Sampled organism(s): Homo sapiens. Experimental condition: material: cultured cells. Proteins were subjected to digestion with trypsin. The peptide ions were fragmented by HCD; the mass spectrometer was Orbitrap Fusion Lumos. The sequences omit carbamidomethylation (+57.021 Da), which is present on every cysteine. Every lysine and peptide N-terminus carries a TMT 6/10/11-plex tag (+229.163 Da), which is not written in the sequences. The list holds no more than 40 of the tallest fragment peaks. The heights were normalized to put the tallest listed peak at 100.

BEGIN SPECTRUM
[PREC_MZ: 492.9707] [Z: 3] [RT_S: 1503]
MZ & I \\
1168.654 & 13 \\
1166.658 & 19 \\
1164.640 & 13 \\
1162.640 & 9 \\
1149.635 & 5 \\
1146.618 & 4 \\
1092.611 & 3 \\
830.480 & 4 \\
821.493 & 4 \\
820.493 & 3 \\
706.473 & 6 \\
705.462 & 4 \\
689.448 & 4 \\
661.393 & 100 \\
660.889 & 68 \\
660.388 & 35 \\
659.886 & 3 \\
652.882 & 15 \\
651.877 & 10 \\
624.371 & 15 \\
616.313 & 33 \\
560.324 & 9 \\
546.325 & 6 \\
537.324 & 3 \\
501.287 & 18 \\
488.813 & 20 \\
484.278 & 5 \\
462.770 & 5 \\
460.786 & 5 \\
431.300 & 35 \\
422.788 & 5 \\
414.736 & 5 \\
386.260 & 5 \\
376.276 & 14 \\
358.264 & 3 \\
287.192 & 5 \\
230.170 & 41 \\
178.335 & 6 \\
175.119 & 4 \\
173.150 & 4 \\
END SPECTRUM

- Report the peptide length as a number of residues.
  7 amino acid residues.

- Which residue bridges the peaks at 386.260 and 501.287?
  Difference 115.027, in line with aspartate (D) (residue mass 115.027).

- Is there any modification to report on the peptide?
  No modification to report.

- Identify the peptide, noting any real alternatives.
  GVDDQKK - 0.99

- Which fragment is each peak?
  intact tag	230.170
y3²⁺	431.300
b4	616.313
y4²⁺	488.813
b3	501.287
y1	376.276
y5²⁺	546.325
y3-NH3²⁺	422.788
b1	287.192
b2	386.260
a2	358.264
y5-H2O²⁺	537.324

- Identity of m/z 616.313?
  What appears at m/z 616.313 is b4, namely the first 4 residues (GVDD), charge 1+.